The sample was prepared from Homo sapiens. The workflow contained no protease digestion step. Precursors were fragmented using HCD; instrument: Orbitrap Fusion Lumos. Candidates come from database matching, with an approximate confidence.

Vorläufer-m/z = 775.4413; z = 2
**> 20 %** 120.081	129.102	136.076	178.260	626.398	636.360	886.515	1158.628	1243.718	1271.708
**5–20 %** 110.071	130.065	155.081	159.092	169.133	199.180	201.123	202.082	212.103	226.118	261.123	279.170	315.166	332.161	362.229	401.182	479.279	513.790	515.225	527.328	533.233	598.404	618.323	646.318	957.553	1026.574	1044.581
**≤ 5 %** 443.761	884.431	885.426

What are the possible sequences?
- RSGLIVPYASNLIF (very strong, 99%)

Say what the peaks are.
[(120.081, "immonium F"), (136.076, "immonium Y"), (202.082, "internal-SN"), (261.123, "internal-PY"), (279.170, "y2"), (315.166, "internal-SNL"), (332.161, "internal-PYA"), (362.229, "b7^2"), (443.761, "b8^2"), (479.279, "b9^2"), (513.790, "b10-H2O^2"), (527.328, "b5"), (533.233, "internal-PYASN"), (598.404, "a6"), (626.398, "b6"), (636.360, "b12^2"), (646.318, "internal-PYASNL"), (886.515, "b8"), (957.553, "b9"), (1026.574, "b10-H2O"), (1044.581, "b10"), (1158.628, "b11"), (1243.718, "a12"), (1271.708, "b12")]